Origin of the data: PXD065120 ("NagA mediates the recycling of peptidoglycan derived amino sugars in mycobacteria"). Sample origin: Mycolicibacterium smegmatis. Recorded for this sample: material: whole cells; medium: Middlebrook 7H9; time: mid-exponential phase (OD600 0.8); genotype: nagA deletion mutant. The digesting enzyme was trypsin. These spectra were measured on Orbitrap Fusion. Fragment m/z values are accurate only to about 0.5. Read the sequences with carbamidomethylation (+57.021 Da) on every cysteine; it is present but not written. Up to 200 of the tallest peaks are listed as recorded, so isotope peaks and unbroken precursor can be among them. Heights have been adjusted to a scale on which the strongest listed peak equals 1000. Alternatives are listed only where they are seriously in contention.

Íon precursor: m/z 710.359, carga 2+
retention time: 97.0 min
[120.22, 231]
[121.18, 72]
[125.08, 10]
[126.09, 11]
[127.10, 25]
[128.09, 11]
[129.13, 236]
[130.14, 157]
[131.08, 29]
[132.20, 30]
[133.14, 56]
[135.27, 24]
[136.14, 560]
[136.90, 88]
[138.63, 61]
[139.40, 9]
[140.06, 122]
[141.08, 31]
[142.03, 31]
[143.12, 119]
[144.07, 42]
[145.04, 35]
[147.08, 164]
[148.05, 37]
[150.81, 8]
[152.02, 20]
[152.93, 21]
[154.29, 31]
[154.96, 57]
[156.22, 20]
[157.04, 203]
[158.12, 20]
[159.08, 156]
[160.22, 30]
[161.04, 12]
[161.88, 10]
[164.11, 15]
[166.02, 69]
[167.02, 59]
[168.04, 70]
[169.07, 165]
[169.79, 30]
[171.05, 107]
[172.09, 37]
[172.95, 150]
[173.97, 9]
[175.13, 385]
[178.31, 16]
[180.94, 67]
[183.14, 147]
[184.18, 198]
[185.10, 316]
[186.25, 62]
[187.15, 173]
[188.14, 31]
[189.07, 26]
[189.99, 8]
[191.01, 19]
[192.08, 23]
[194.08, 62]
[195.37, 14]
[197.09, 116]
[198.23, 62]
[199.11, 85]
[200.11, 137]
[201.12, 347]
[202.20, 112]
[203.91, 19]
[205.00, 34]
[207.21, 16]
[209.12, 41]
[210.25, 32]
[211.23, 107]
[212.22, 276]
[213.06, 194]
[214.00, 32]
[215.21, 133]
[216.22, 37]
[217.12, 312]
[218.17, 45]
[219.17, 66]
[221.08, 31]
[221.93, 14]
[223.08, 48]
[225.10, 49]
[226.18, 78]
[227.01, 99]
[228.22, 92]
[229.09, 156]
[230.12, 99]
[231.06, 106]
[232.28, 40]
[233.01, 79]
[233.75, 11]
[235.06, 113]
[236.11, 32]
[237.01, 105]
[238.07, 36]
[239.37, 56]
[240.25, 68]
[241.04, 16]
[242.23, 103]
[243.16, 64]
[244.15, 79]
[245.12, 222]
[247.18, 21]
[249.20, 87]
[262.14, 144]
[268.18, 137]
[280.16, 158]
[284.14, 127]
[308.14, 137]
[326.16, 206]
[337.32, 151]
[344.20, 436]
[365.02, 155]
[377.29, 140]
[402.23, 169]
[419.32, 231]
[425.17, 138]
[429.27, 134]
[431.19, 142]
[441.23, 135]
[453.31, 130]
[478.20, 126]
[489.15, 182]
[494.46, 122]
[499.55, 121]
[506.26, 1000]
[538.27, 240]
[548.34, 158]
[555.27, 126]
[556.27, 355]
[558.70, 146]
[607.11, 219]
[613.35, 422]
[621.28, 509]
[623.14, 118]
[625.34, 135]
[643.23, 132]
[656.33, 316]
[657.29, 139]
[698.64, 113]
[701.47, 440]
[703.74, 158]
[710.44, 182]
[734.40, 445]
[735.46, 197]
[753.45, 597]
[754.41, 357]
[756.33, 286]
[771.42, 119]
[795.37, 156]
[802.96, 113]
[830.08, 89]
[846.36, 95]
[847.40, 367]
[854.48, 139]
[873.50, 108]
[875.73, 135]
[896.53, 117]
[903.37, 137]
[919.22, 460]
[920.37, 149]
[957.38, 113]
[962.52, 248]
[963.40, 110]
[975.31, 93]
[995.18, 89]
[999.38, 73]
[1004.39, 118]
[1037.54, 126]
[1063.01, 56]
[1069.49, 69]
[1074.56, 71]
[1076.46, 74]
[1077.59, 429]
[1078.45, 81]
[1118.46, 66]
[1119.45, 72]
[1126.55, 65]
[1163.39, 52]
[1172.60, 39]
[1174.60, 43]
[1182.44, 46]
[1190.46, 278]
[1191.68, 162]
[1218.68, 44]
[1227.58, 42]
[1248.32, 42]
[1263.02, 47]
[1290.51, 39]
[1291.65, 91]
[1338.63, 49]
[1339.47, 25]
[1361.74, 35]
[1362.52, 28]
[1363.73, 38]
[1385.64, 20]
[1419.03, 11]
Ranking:
  QTLDDLLDSPFR (confident, 99%)
Modified residues: none | Matched intensity: 25% | Bond coverage: 10 of 11 | Protein: DUF4007 domain-containing protein (MSMEG_1243, A0QRU6) | Neutral mass: 1418.703 Da | Residues whose order the peaks leave open: P10-F11
Explained peaks: 175.13 = y1 +R, 419.32 = y3 +PF, 506.26 = y4 +S, 621.28 = y5 +D, 734.40 = y6 +L, 847.40 = y7 +L, 962.52 = y8 +D, 1077.59 = y9 +D, 1190.46 = y10 +L, 1291.65 = y11 +T, 230.12 = b2 +QT, 402.23 = y3-NH3, 1172.60 = y10-H2O, 326.16 = b3-NH3, 441.23 = b4-NH3, 555.27 = b5-H2O, 556.27 = b5-NH3, 1227.58 = b11-H2O, 701.47 = p-H2O²⁺, 120.22 = F immonium, 735.46 = y6 M+1, 963.40 = y8 M+1, 1078.45 = y9 M+1